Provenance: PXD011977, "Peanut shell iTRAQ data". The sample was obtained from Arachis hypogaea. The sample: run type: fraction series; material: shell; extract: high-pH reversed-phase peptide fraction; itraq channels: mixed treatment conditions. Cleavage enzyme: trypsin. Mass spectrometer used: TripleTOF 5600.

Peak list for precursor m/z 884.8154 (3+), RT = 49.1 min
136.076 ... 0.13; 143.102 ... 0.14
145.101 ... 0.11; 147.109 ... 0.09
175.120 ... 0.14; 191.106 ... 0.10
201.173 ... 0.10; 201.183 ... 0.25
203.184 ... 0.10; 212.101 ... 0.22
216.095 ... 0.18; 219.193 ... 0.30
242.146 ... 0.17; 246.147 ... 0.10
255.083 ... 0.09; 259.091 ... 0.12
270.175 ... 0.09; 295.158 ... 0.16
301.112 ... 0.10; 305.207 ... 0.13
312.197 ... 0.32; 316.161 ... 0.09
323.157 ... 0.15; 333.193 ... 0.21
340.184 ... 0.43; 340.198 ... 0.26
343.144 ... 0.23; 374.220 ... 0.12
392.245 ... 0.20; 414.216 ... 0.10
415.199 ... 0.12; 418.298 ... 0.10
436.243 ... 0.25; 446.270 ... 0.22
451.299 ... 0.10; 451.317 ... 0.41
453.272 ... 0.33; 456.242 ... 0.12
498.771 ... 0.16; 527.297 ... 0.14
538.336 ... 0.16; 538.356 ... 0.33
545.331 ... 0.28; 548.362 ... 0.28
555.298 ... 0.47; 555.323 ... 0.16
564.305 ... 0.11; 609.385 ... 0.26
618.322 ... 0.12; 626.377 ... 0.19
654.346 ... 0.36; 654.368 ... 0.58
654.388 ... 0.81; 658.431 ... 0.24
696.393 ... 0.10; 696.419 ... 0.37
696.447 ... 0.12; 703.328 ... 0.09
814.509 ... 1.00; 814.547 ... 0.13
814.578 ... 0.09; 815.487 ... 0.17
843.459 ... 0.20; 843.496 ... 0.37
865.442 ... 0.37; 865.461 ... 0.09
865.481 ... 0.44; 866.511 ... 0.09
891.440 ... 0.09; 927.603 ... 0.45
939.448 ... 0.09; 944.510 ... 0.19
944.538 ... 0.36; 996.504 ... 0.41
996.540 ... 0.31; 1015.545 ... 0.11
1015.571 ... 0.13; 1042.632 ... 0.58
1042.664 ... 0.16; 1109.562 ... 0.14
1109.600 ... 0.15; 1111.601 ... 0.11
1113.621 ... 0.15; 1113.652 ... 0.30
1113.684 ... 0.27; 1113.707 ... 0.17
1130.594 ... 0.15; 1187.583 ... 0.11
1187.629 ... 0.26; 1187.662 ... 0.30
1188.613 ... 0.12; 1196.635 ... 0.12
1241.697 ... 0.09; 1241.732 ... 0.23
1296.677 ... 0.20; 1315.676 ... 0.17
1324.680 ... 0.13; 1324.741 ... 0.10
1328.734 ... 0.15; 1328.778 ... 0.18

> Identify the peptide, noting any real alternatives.
(itraq8)-SYVPNMISGASQADIGVLVISAR [0.99]

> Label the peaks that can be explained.
y8 = 814.509, b3 = 654.368, y10 = 1042.632, b2 = 555.298, y9 = 927.603, b5 = 865.481, b6 = 996.504, y11 = 1113.652, y5 = 545.331, y6 = 658.431, y12 = 1241.732, internal PNM = 343.144, y4 = 446.270, y3 = 333.193, b1 = 392.245, a3 = 626.377, b7 = 1109.600, y13 = 1328.734, y1 = 175.120, imm. Y = 136.076, b10 = 1324.680, b8 = 1196.635, y3-NH3 = 316.161

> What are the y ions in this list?
y1, y3, y4, y5, y6, y8, y9, y10, y11, y12 and y13.

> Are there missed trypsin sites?
Zero.